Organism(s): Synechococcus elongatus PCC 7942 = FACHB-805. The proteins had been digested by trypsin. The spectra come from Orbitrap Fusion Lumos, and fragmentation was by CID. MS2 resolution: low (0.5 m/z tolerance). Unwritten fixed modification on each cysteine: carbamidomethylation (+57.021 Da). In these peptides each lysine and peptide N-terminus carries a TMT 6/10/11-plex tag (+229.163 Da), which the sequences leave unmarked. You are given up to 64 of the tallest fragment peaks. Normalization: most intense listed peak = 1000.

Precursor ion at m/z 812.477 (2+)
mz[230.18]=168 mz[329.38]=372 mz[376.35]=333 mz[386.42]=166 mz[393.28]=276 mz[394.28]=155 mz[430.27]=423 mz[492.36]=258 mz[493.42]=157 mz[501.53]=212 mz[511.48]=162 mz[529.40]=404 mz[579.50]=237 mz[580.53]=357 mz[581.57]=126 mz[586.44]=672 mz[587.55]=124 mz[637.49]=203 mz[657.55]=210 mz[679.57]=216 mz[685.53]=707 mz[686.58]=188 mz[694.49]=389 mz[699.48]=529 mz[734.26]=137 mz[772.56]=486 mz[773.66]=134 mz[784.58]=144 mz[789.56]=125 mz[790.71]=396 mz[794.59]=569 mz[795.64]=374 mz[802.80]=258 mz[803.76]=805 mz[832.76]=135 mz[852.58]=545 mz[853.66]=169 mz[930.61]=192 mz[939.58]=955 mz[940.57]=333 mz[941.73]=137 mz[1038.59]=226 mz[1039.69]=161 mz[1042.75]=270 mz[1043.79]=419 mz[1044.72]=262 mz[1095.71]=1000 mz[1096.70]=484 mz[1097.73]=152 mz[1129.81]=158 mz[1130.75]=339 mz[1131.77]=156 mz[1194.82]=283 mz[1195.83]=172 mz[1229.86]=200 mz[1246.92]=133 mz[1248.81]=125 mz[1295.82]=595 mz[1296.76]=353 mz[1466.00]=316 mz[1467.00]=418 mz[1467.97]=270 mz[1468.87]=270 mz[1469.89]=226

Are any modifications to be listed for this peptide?
Nope.

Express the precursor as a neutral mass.
The m/z less the proton mass (1.00728), all multiplied by 2, is 1622.939 Da.

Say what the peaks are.
376.35: y1
580.53: y3
637.49: y4
694.49: y5
852.58: y7
939.58: y8
1038.59: y9
1095.71: y10
1194.82: y11
1295.82: y12
329.38: b1
430.27: b2
529.40: b3
586.44: b4
685.53: b5
772.56: b6
930.61: b8
1248.81: b12
511.48: b3-H2O
501.53: a3
657.55: a5
803.76: parent-H2O^2
581.57: y3 iso1
587.55: b4 iso1
686.58: b5 iso1
773.66: b6 iso1
853.66: y7 iso1
940.57: y8 iso1
1039.69: y9 iso1
1096.70: y10 iso1
1195.83: y11 iso1
1296.76: y12 iso1

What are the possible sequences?
  VTVGVSGTGGGFK 99%

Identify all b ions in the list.
b1, b2, b3, b4, b5, b6, b8 and b12.

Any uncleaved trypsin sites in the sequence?
None present.